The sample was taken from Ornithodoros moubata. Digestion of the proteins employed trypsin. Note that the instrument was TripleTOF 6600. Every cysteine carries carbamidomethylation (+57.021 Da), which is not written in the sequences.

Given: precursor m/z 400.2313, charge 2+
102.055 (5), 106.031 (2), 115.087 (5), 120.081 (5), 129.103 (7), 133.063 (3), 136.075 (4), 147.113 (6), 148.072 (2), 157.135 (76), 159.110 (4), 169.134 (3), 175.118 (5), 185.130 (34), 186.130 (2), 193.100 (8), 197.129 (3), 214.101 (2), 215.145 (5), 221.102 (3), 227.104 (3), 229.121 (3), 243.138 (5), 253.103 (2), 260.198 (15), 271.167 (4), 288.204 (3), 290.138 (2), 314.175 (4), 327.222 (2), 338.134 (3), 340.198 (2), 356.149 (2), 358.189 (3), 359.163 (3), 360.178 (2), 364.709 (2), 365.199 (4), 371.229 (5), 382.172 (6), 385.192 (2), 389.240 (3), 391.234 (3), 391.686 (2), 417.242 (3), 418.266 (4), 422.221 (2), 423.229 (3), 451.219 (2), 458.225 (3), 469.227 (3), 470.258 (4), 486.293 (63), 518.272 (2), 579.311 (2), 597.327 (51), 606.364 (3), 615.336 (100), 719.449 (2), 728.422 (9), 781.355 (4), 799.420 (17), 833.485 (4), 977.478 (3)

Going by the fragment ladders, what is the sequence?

The precursor ion (m/z 400.2313, charge 2+) has a neutral mass of 798.448 Da.

y ions read from the C-terminal end; the starting point is water plus a proton (19.018):
y1 147.113: +128.095 = K
y2 260.198: +113.085 = L/I
y3 389.240: +129.042 = E
y4 486.293: +97.053 = P
y5 615.336: +129.043 = E
y6 728.422: +113.086 = L/I
What remains between the final y ion and the whole peptide (MH+)? 71.03 = A

From the N-terminus, the b series, with one proton (1.007) as its origin:
b2 185.130: +184.123 = a gap that may be A + L/I (this step gives no order)
b3 314.175: +129.045 = E

The matched sequence, AIEPELK, has a theoretical mass of 798.449 Da. The ladders do not distinguish L from I.

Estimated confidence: 0.99
Interpreted peaks:
  147.113 y1
  260.198 y2
  389.240 y3
  486.293 y4
  615.336 y5
  728.422 y6
  185.130 b2
  314.175 b3
  129.103 y1-H2O
  371.229 y3-H2O
  597.327 y5-H2O
  157.135 a2
  227.104 int(EP)
  338.134 int(EPE-H2O)
  356.149 int(EPE)
  469.227 int(IEPE)
  102.055 imm. E